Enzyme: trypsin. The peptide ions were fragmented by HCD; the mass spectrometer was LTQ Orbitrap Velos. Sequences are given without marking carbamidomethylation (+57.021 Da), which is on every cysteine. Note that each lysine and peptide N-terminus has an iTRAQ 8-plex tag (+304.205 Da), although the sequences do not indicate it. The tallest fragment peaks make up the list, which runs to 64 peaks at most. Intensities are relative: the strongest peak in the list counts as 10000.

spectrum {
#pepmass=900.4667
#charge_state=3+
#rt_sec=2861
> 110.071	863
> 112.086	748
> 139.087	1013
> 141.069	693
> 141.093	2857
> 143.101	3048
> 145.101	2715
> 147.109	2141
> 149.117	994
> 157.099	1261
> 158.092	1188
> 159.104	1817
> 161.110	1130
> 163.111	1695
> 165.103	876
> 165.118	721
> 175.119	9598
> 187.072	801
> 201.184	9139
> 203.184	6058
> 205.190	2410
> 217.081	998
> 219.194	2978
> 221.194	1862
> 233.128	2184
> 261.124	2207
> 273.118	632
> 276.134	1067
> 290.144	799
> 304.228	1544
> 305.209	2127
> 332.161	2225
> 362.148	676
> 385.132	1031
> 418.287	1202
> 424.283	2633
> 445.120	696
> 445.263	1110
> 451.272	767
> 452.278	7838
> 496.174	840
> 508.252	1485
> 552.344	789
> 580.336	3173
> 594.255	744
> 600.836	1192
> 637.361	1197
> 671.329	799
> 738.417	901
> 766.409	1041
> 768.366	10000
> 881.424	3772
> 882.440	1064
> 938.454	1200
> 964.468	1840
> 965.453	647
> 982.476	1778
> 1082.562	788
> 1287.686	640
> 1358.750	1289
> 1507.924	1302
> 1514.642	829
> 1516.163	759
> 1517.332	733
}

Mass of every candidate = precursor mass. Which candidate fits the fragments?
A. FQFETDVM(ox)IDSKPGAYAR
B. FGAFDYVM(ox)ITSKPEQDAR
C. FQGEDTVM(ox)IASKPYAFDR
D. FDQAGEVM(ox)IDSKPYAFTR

Answer: C

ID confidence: 0.99
Labelled peaks: 175.119: y1, 290.144: y2, 508.252: y4, 671.329: y5, 768.366: y6, 600.836: y7++, 1287.686: y8, 1358.750: y9, 452.278: b1, 580.336: b2, 637.361: b3, 766.409: b4, 881.424: b5, 982.476: b6, 158.092: y1-NH3, 273.118: y2-NH3, 964.468: b6-H2O, 965.453: b6-NH3, 424.283: a1, 552.344: a2, 738.417: a4, 187.072: GE internal, 217.081: DT internal, 233.128: M(ox)I-CO internal, 261.124: M(ox)I internal, 332.161: M(ox)IA internal, 594.255: PYAFD internal, 112.086: imm. R-NH3, 305.209: tag ion, 882.440: b5 M+1